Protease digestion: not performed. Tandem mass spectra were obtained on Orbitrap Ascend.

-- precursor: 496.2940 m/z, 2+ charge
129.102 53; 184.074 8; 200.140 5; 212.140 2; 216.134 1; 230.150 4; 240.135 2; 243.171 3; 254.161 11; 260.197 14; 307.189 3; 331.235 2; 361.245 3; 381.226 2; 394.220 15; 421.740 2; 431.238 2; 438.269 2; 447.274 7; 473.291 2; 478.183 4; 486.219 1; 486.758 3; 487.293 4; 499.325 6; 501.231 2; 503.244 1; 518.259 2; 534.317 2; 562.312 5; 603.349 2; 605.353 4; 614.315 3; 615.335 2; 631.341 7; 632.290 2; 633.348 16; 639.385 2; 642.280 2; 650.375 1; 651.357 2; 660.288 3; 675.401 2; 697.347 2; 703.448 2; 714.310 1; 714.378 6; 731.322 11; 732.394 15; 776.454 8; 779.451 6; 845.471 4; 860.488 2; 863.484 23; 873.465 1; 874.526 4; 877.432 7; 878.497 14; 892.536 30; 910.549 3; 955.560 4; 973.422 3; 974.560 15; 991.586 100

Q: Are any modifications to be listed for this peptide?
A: No, nothing to report.

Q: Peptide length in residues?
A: Peptide length = 9 residues.

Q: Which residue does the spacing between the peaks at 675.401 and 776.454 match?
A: With a residue mass of 101.048, threonine (T) matches the gap of 101.053.

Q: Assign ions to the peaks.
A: 260.197 -> y2+ +KL | 361.245 -> y3+ +T | 675.401 -> y6+ +SNI | 776.454 -> y7+ +T | 863.484 -> y8+ +S | 216.134 -> b2+ +KS | 518.259 -> b5+ +TSN | 631.341 -> b6+ +I | 732.394 -> b7+ +T | 860.488 -> b8+ +K | 243.171 -> y2-NH3+ | 845.471 -> y8-H2O+ | 501.231 -> b5-NH3+ | 614.315 -> b6-NH3+ | 714.378 -> b7-H2O+ | 421.740 -> b8-H2O++ | 603.349 -> a6+ | 487.293 -> prec-H2O++ | 991.586 -> prec+

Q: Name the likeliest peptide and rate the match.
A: KSTSNITKL
Est. probability: 0.99

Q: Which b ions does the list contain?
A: b2, b5, b6, b7 and b8.

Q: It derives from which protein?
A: Nuclear receptor subfamily 1 group D member 1 (NR1D1, P20393), residues 117 to 125.